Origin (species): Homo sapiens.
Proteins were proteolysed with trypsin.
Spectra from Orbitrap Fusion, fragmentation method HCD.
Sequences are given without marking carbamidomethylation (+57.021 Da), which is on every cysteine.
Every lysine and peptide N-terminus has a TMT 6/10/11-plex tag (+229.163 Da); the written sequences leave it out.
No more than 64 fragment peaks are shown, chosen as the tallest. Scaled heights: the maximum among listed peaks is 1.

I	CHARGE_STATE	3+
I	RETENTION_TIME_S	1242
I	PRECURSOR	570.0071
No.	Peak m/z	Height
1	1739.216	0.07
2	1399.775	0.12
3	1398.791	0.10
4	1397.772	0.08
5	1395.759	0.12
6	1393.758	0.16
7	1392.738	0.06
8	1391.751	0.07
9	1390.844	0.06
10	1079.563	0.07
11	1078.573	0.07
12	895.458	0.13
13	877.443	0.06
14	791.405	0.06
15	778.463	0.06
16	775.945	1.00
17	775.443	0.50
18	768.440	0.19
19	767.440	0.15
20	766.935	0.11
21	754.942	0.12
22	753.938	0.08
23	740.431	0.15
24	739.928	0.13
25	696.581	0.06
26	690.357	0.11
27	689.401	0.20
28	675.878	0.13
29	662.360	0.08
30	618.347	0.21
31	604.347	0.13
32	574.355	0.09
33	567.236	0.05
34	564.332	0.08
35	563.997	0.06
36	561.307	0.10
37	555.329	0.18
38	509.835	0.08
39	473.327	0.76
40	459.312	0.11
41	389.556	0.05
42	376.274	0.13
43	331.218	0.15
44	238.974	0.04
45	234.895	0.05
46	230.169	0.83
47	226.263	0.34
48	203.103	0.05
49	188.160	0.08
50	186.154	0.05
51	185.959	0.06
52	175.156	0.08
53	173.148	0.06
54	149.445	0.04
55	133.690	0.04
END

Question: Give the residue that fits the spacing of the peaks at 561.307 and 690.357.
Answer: Subtraction gives 129.050, which matches the residue mass of glutamate (E) (129.043).

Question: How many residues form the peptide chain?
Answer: Number of residues: 9.

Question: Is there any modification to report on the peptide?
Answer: Modifications to report: none.

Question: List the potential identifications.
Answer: {"TTEETSKPK": "near certain, 99%"}

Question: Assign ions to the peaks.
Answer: y(1) 376.274, y(2) 473.327, y(4)^2+ 459.312, y(5)^2+ 509.835, y(6)^2+ 574.355, y(8)^2+ 689.401, b(1) 331.218, b(3) 561.307, b(4) 690.357, b(5) 791.405, b(7)^2+ 618.347, precursor-18^3+ 563.997, precursor-17^3+ 564.332, intact tag 230.169

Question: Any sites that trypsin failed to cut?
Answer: The peptide contains none.

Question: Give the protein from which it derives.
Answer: Calpastatin (CAST, P20810), residues 698 to 706.

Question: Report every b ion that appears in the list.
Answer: b1, b3, b4, b5 and b7.